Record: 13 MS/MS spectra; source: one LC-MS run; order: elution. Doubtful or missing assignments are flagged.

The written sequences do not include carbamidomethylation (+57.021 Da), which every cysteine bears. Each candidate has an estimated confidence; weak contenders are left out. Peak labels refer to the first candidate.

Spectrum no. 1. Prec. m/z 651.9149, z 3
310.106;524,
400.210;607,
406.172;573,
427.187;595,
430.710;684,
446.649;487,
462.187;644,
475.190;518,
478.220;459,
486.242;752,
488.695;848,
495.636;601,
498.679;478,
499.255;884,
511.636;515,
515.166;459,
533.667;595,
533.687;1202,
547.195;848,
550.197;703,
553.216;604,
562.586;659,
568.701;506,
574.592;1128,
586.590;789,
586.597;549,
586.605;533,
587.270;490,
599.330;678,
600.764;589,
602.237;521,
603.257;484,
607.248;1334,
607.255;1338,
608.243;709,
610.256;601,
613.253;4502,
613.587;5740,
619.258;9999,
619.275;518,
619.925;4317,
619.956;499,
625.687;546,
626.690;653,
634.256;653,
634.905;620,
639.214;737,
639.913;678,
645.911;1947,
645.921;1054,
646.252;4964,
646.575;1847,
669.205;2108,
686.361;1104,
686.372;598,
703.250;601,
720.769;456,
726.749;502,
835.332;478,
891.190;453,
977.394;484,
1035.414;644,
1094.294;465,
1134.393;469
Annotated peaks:
- y8^2, 430.71
- y4, 486.24
- b8-NH3^2, 495.64
- b9-H3PO4^2, 498.68
- y5, 599.33
- prec-H3PO4^3, 619.26
- b11-H2O^2, 625.69
- prec-H2O^3, 645.91
- prec-NH3^3, 646.25
- b12-H2O^2, 669.21
- y6, 686.36
Rank 1: ERGS[Phospho]QSS[Phospho]DSSSSLSSHR
Est. probability: 15%
Alternative assignments: ERGSQS[Phospho]S[Phospho]DSSSSLSSHR (15%); ERGS[Phospho]QS[Phospho]SDSSSSLSSHR (10%); ERGS[Phospho]QSSDS[Phospho]SSSLSSHR (10%)
The peaks do not settle the modification site.

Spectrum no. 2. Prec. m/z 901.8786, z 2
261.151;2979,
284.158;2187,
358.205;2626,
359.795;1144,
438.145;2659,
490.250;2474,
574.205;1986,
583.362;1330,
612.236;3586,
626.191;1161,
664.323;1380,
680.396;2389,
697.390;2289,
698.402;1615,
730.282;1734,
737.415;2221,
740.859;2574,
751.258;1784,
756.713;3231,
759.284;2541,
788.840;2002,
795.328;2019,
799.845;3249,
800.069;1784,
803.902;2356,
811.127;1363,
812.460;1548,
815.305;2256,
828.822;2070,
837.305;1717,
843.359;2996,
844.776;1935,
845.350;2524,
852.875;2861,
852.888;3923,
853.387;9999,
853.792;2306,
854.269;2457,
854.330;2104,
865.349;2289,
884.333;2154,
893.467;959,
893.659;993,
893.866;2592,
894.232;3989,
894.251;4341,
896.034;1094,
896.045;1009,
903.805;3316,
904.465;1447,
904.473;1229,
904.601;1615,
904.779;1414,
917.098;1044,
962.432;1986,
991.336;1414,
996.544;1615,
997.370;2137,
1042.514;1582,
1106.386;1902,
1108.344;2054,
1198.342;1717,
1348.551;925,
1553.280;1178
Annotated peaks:
- y2, 261.15
- y3, 358.21
- b3, 438.15
- y5, 583.36
- y6, 697.39
- y14-NH3^2, 815.31
- b14^2, 828.82
- prec-H3PO4^2, 852.89
- b8, 991.34
- y9, 996.54
- y12-NH3, 1348.55
Rank 1: RNS[Phospho]S[Phospho]DSAIDNPKPNK
Est. probability: 45%
Alternative assignments: RNS[Phospho]SDS[Phospho]AIDNPKPNK (30%); RNSS[Phospho]DS[Phospho]AIDNPKPNK (25%)
The peaks do not settle the modification site.
Protein: Transcriptional regulator ATRX (ATRX, P46100) | Position in protein: 701-715

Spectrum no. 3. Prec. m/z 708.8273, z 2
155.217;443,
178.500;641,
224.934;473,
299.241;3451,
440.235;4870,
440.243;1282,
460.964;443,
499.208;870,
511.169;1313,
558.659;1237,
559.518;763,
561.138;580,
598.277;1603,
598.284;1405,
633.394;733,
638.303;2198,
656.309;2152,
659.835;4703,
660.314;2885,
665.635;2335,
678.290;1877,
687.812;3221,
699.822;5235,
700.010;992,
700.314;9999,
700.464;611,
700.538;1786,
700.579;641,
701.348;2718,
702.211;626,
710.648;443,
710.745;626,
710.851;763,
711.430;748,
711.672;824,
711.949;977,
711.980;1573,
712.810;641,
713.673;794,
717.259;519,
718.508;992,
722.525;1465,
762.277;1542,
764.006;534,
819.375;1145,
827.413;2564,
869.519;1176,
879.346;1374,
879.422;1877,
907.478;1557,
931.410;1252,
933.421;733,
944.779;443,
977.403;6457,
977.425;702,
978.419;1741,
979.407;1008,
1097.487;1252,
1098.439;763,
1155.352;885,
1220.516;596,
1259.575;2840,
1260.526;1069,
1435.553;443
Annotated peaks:
- y3, 440.24
- b3, 499.21
- b4, 598.28
- y5-H2O, 638.30
- y5, 656.31
- prec-H3PO4^2, 659.84
- prec-H2O^2, 699.82
- prec-NH3^2, 700.31
- y6, 819.38
- b7, 977.40
Rank 1: Y[Phospho]RVVYTDHQR
Est. probability: 90%
Calculated mass: 1415.6347 Da | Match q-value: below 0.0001

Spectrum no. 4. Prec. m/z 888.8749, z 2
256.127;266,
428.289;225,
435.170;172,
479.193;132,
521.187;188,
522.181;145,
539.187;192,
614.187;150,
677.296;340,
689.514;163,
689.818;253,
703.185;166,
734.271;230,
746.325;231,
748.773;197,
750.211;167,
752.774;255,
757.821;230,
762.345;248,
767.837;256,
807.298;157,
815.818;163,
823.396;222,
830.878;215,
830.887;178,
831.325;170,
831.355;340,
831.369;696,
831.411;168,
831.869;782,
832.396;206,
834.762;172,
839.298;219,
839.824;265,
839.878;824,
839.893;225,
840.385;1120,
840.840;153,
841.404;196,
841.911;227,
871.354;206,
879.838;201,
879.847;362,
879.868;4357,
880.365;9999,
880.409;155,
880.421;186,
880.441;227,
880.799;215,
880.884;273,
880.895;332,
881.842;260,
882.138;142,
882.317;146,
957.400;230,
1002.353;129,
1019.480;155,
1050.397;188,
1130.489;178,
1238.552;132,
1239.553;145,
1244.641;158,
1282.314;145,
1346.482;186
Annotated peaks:
- y4, 428.29
- b4, 539.19
- y12^2, 677.30
- b14-NH3^2, 807.30
- b14^2, 815.82
- prec-H3PO4^2, 839.88
- prec-H3PO4^2 isotope, 840.39
- prec-H2O^2, 879.87
- prec-NH3^2, 880.37
- y11, 1238.55
- y11 isotope, 1239.55
Rank 1: QKS[Phospho]DHGAYSQS[Phospho]PAIK
Est. probability: 40%
Alternative assignments: QKS[Phospho]DHGAY[Phospho]SQSPAIK (35%); QKS[Phospho]DHGAYS[Phospho]QSPAIK (10%)
The peaks do not settle the modification site.
Protein: DDB1- and CUL4-associated factor 1 (DCAF1, Q9Y4B6) | Position in protein: 977-991

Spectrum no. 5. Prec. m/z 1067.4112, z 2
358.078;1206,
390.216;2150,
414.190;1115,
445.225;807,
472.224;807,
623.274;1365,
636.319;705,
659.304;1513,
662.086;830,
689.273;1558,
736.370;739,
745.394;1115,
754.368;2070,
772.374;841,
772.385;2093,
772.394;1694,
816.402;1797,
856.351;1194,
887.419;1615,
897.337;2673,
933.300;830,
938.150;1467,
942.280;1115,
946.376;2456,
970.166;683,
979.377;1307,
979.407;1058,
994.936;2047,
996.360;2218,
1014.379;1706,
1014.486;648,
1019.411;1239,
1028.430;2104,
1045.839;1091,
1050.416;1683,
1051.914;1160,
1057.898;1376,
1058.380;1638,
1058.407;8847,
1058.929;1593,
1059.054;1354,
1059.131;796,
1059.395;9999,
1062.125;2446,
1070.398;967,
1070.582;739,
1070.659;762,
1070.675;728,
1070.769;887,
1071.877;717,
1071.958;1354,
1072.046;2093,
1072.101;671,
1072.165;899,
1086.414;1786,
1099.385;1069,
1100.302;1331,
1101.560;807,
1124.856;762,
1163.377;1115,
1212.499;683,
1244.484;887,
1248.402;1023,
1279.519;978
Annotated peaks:
- b5, 414.19
- b8, 659.30
- y6, 689.27
- b9-H2O, 754.37
- b9, 772.39
- prec-H2O^2, 1058.41
- y10, 1248.40
Rank 1: IGGDAGTSLNS[Phospho]NDYGY[Phospho]GGQK
Est. probability: 45%
Alternative assignments: IGGDAGTSLNSNDY[Phospho]GY[Phospho]GGQK (35%); IGGDAGTSLNS[Phospho]NDY[Phospho]GYGGQK (5%)
The peaks do not settle the modification site.
Protein: Far upstream element-binding protein 1 (FUBP1, Q96AE4) | Position in protein: 45-64

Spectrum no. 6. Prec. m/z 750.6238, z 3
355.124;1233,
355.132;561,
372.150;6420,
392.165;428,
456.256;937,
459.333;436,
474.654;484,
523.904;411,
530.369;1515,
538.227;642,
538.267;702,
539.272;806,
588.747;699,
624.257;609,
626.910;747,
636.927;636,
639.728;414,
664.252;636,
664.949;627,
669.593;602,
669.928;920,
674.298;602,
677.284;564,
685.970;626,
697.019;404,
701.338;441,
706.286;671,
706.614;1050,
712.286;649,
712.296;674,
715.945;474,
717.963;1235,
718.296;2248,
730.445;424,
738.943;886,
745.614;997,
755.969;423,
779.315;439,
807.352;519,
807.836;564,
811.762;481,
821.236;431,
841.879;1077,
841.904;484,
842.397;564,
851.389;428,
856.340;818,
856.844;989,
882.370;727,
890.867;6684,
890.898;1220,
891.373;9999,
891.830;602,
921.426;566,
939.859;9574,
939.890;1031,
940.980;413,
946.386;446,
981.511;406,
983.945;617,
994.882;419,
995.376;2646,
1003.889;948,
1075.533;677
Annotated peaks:
- b3-NH3, 355.12
- b3, 372.15
- y4, 459.33
- y5, 530.37
- b5-H3PO4, 538.23
- y10^2, 538.27
- y17^3, 626.91
- y18^3, 669.59
- y18^3 isotope, 669.93
- y19^3, 712.29
- prec-H3PO4^3, 717.96
- prec-H3PO4^3 isotope, 718.30
- y7, 730.45
- y14^2, 779.32
- y15^2, 807.84
- y17-H3PO4^2, 890.87
- y17-H3PO4^2 isotope, 891.37
- y17^2, 939.86
- y18-H2O^2, 994.88
- y18-NH3^2, 995.38
- y18^2, 1003.89
- y10, 1075.53
Rank 1: DQQPS[Phospho]GS[Phospho]EGEDDDAEAALKK
Est. probability: 90%
Calculated mass: 2248.8410 Da | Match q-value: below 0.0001 | Protein: THUMP domain-containing protein 1 (THUMPD1, Q9NXG2) | Position in protein: 82-101

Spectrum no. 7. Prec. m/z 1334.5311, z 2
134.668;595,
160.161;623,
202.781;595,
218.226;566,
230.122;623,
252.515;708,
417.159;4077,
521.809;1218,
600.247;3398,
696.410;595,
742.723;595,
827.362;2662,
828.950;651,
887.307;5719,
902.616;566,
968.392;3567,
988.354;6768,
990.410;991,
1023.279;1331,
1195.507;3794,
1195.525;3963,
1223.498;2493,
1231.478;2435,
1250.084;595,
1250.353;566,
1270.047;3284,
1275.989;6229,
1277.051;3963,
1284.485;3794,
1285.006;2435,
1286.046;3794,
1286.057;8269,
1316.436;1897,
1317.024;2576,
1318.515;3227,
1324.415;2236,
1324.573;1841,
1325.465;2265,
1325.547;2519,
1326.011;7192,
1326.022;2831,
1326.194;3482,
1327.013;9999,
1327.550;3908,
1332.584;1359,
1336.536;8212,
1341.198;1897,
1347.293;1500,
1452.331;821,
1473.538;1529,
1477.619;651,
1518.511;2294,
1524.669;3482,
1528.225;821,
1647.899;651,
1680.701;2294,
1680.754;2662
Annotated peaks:
- y7, 887.31
- b8, 968.39
- y8, 988.35
- b10, 1195.53
- prec-NH3^2, 1326.02
- y12, 1473.54
- b14, 1680.70
Rank 1: [Gln->pyro-Glu]-QLQEDQENNLQDNQTSNSS[Phospho]PCR
Est. probability: 50%
Alternative assignments: [Gln->pyro-Glu]-QLQEDQENNLQDNQTSNS[Phospho]SPCR (10%)
The peaks do not settle the modification site.

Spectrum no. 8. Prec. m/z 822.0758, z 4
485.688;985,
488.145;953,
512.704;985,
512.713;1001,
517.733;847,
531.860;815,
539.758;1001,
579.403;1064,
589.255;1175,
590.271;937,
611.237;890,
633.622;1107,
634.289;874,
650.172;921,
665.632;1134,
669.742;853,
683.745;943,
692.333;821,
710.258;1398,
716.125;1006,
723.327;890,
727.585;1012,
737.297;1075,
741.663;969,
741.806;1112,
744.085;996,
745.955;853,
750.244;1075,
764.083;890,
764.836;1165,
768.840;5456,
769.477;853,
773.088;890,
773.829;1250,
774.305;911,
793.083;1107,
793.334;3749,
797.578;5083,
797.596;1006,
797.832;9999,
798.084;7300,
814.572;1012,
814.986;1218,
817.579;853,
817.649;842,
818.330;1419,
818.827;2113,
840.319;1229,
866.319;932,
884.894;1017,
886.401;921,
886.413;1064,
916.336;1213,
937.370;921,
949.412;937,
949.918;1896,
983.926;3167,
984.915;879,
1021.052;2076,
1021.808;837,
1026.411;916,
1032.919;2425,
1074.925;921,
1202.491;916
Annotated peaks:
- b9-H3PO4^2, 512.71
- y14^3, 590.27
- b10^2, 611.24
- b12-H3PO4^2, 710.26
- b12-H2O^2, 750.24
- prec-H3PO4^4, 797.58
- prec-H3PO4^4 isotope, 797.83
- prec-H3PO4^4 2nd isotope, 798.08
- prec-H2O^4, 817.58
- y20^3, 840.32
- y14^2, 884.89
- y15^2, 949.41
- y15^2 isotope, 949.92
- y16-H3PO4^2, 983.93
- y16^2, 1032.92
Rank 1: KPHDCES[Phospho]STVS[Phospho]EEDYFSSHRDELQSR
Est. probability: 20%
Alternative assignments: KPHDCESS[Phospho]TVS[Phospho]EEDYFSSHRDELQSR (20%); KPHDCESST[Phospho]VS[Phospho]EEDYFSSHRDELQSR (5%)
The peaks do not settle the modification site.

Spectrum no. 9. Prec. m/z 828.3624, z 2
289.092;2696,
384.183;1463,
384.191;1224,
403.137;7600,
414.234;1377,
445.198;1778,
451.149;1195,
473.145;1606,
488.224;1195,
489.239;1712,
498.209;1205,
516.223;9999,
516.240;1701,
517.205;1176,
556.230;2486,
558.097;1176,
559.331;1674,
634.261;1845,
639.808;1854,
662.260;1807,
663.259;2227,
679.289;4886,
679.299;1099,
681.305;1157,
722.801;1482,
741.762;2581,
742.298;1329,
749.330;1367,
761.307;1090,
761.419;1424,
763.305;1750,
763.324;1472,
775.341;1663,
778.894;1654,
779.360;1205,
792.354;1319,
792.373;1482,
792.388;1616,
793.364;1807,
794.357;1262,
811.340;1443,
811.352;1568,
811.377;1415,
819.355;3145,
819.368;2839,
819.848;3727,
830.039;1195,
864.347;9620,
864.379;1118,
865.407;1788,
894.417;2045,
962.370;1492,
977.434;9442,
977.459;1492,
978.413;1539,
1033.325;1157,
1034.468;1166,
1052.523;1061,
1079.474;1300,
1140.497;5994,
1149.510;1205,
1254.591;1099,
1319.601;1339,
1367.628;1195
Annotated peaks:
- b2, 289.09
- b3, 403.14
- internal TGY[Phospho]A, 473.15
- b4-H2O, 498.21
- b4, 516.22
- y6, 662.26
- b5, 679.29
- y7, 763.31
- b6-NH3, 775.34
- prec-H3PO4^2, 779.36
- b6, 792.37
- prec-H2O^2, 819.36
- prec-NH3^2, 819.85
- y8, 864.35
- y9, 977.43
- b9-NH3, 1034.47
- y10, 1140.50
- y12, 1367.63
Rank 1: CQNIYLTTGY[Phospho]AGSK
Est. probability: 98%
Calculated mass: 1654.7062 Da | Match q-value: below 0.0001 | Protein: NF-kappa-B-repressing factor (NKRF, O15226) | Position in protein: 246-259

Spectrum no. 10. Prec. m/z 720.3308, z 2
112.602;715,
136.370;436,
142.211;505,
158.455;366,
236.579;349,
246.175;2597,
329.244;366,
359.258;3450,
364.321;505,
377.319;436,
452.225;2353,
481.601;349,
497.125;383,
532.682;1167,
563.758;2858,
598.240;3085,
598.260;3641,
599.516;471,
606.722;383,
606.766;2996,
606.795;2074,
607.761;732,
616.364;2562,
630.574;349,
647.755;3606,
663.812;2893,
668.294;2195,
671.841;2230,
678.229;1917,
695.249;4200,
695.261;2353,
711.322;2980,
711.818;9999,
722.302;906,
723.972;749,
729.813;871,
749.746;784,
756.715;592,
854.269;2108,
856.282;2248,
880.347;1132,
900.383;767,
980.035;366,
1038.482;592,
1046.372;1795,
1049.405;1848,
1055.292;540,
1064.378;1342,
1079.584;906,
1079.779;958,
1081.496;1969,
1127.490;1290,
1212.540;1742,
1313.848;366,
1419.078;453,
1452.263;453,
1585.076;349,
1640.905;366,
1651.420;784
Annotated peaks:
- b4, 452.23
- b8-NH3^2, 532.68
- y9-NH3^2, 598.26
- y9^2, 606.77
- y5, 616.36
- b5-NH3, 678.23
- b5, 695.25
- prec-H2O^2, 711.32
- prec-NH3^2, 711.82
- b8-NH3, 1064.38
- y9, 1212.54
Rank 1: NISHY[Phospho]EEQLVK
Est. probability: 90%
Calculated mass: 1438.6494 Da | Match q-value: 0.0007 | Protein: cAMP-dependent protein kinase type II-alpha regulatory subunit (PRKAR2A, P13861) | Position in protein: 381-391

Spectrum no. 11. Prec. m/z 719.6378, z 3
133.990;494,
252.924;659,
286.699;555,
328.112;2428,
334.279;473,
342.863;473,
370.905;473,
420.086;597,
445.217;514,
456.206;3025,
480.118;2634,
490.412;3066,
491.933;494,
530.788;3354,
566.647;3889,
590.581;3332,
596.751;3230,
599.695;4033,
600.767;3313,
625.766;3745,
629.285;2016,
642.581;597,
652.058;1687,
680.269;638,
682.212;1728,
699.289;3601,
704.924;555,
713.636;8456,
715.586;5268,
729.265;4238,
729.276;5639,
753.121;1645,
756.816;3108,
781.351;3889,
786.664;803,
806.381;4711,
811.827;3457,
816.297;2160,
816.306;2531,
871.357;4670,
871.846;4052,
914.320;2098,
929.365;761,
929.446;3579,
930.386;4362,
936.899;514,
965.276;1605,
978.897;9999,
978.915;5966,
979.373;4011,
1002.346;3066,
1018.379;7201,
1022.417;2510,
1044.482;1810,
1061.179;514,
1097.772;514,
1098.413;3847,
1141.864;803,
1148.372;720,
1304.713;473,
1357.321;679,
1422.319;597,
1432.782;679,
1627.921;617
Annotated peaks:
- b6-H2O, 629.29
- prec-H2O^3, 713.64
- y5, 729.28
- y12-NH3^2, 811.83
- y6, 816.31
- y15^2, 978.90
- b8, 1018.38
- y16^2, 1022.42
- b9-NH3, 1098.41
Rank 1: LSDTTEY[Phospho]QPILSSY[Phospho]SHR
Est. probability: 85%
Calculated mass: 2155.8864 Da | Protein: Regulation of nuclear pre-mRNA domain-containing protein 2 (RPRD2, Q5VT52) | Position in protein: 863-879

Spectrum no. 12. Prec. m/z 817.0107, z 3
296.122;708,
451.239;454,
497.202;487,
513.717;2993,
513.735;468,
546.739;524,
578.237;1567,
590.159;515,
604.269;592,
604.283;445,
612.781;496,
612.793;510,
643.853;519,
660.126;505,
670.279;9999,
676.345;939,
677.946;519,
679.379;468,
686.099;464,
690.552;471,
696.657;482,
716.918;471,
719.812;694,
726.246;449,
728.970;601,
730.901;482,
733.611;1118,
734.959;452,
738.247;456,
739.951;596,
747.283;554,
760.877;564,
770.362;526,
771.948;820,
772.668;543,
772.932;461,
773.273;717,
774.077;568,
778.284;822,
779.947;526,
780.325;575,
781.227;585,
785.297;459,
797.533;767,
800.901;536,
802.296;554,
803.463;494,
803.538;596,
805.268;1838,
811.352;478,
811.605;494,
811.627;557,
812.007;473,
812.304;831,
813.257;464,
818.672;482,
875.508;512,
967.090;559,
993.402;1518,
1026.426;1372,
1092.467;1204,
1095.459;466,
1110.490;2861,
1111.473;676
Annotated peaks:
- y9^2, 513.72
- y10^2, 578.24
- y12^2, 670.28
- y13^2, 719.81
- b9-H2O, 993.40
- y9, 1026.43
- b10-H2O, 1092.47
Rank 1: YLAEDSNMSVPSEPSS[Phospho]PQSSTR
Est. probability: 35%
Alternative assignments: YLAEDSNMSVPSEPSSPQSS[Phospho]TR (10%); YLAEDSNMSVPSEPSSPQS[Phospho]STR (10%); YLAEDSNMSVPSEPS[Phospho]SPQSSTR (5%)
The peaks do not settle the modification site.

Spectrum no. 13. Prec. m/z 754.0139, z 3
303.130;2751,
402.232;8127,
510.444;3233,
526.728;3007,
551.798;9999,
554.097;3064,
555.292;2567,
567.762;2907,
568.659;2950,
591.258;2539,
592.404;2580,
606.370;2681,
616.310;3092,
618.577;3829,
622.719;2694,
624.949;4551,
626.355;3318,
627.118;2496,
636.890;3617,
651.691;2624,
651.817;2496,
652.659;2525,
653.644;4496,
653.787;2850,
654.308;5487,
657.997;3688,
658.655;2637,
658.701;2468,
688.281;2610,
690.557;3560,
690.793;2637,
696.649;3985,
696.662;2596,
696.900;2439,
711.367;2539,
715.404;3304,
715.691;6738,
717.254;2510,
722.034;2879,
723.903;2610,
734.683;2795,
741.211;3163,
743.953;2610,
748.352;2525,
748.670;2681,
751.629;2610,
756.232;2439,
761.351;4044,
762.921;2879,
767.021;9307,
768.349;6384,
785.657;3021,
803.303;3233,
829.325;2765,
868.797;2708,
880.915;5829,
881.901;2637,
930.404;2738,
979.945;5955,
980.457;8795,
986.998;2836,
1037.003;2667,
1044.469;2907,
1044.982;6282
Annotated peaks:
- y4, 402.23
- y10^2, 551.80
- b6, 626.36
- y18^3, 696.65
- prec-NH3^3, 748.35
- b16-H3PO4^2, 880.92
- y15^2, 881.90
- y17^2, 979.95
- y18^2, 1044.47
Rank 1: TAEPVKS[Phospho]PTS[Phospho]PTQNLFPASK
Est. probability: 55%
Alternative assignments: TAEPVKS[Phospho]PT[Phospho]SPTQNLFPASK (15%); TAEPVKS[Phospho]PTSPT[Phospho]QNLFPASK (5%); TAEPVKSPT[Phospho]S[Phospho]PTQNLFPASK (5%)
The peaks do not settle the modification site.
Protein: Transcription factor SOX-6 (SOX6, P35712) | Position in protein: 433-452

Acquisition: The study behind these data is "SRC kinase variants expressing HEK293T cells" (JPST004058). Organism: Homo sapiens. Sample conditions: strain: HEK293T; material: cell lysate; extract: TiO2 phosphopeptide enrichment. The peptides result from digestion with trypsin.